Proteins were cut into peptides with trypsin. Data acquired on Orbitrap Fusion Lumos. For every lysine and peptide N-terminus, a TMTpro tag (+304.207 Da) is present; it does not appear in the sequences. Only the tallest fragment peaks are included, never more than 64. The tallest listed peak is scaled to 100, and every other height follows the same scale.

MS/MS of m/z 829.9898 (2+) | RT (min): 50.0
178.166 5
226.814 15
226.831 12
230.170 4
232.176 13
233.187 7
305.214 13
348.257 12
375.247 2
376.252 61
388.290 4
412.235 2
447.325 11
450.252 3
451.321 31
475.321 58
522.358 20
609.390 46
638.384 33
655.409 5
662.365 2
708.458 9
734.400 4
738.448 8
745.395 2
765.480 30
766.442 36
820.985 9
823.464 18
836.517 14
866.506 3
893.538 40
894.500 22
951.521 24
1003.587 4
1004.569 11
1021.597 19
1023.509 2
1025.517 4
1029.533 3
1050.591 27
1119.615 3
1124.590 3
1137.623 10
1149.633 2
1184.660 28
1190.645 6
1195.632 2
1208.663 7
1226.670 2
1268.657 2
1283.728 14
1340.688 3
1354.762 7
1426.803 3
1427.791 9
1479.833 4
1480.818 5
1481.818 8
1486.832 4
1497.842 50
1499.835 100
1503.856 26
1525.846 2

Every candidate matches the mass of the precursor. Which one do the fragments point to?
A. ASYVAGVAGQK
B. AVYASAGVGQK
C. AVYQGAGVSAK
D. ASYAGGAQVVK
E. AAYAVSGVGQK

Answer: C

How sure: 99%
Ions assigned: 305.214 tag ion, 348.257 a_1+, 376.252 b_1+, 447.325 a_2+, 451.321 y_1+, 475.321 b_2+, 522.358 y_2+, 609.390 y_3+, 638.384 b_3+, 708.458 y_4+, 738.448 a_4+, 765.480 y_5+, 766.442 b_4+, 820.985 p-H2O++, 823.464 b_5+, 836.517 y_6+, 866.506 a_6+, 893.538 y_7+, 894.500 b_6+, 951.521 b_7+, 1003.587 y_8-H2O+, 1004.569 y_8-NH3+, 1021.597 y_8+, 1050.591 b_8+, 1119.615 b_9-H2O+, 1137.623 b_9+, 1184.660 y_9+, 1190.645 b_10-H2O+, 1208.663 b_10+, 1283.728 y_10+